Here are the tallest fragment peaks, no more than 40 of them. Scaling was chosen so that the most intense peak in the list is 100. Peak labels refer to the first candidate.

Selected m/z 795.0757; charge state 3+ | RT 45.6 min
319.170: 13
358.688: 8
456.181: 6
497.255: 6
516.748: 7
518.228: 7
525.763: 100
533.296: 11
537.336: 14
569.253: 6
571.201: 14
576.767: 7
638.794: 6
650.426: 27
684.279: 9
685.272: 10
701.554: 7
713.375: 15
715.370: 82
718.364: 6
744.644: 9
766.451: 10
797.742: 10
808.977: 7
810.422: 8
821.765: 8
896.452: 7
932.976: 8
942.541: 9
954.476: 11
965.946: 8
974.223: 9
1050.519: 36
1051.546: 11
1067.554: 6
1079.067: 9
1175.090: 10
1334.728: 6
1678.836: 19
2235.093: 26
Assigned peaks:
- y10²⁺, 525.76
- y10, 1050.52
- b7, 650.43
- b6, 537.34
- y3, 319.17
- y5, 533.30
- y8, 896.45
- int(PQDDL), 569.25
Call: AGVPVILDPQDDLPGSFETLGSR, probability 90%
Modified residues: none
Matched intensity: 36%
Cleavages seen: 6 of 22
From protein: Imidazolonepropionase related amidohydrolase (CCNA_02051, A0A0H3C8U8)
Order not shown by the fragments: A1-I6, D8-L13, P14-G15, S16-E18, T19-L20, G21-R23

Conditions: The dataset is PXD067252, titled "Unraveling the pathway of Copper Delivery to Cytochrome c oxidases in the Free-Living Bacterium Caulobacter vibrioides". Sample origin: Caulobacter vibrioides NA1000. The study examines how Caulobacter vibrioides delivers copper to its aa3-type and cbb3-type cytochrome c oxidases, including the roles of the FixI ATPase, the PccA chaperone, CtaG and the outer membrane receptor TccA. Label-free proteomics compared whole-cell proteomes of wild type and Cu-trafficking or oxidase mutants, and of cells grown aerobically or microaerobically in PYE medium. Experimental condition: strain: NA1000; material: whole cells. Digestion enzyme: trypsin. The spectra were recorded on timsTOF Pro.